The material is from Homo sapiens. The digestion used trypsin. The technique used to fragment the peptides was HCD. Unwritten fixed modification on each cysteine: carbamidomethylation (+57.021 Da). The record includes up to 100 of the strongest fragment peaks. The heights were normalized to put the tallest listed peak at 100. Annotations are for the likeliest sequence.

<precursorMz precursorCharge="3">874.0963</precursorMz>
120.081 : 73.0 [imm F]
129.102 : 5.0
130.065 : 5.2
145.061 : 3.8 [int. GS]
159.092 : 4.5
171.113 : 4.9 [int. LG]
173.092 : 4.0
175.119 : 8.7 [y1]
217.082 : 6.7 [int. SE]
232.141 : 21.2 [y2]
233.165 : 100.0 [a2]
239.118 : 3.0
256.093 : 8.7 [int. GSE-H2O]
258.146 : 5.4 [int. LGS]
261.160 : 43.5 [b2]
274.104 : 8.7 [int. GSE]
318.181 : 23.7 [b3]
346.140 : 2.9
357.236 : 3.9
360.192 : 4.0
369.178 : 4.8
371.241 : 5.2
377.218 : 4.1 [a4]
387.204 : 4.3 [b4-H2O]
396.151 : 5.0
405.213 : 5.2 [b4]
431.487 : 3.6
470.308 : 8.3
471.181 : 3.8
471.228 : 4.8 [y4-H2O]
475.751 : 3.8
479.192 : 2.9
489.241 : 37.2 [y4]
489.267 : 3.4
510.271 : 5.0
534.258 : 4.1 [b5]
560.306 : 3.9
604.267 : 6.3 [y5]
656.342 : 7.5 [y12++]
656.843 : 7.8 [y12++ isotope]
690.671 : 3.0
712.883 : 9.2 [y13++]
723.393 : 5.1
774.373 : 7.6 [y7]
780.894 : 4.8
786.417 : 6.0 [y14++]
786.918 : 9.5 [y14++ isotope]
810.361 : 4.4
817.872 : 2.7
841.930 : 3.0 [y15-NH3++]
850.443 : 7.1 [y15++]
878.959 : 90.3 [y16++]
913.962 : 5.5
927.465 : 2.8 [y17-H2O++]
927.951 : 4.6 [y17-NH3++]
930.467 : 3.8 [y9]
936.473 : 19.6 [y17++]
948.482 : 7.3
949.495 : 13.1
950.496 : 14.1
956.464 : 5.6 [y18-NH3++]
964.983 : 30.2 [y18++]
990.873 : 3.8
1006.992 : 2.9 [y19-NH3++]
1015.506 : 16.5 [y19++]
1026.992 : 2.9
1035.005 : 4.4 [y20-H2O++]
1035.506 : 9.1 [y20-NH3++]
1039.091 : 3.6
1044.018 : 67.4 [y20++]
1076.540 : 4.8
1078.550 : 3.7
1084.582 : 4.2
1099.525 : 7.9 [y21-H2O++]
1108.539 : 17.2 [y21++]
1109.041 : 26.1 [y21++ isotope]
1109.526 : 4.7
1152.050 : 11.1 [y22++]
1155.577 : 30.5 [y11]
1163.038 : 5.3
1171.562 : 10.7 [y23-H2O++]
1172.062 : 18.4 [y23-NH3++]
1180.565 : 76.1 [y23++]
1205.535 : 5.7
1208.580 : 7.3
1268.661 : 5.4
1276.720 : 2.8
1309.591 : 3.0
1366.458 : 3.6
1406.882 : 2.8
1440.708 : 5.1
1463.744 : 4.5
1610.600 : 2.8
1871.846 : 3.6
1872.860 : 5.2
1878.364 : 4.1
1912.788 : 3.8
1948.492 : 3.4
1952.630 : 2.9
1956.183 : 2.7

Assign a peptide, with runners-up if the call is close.
FLGSEGTGN[Deamidated]GQFLRPQGVAVDQEGR, probability 99%

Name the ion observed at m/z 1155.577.
At m/z 1155.577 the ion is y11, which denotes the last 11 residues (PQGVAVDQEGR), charge 1+.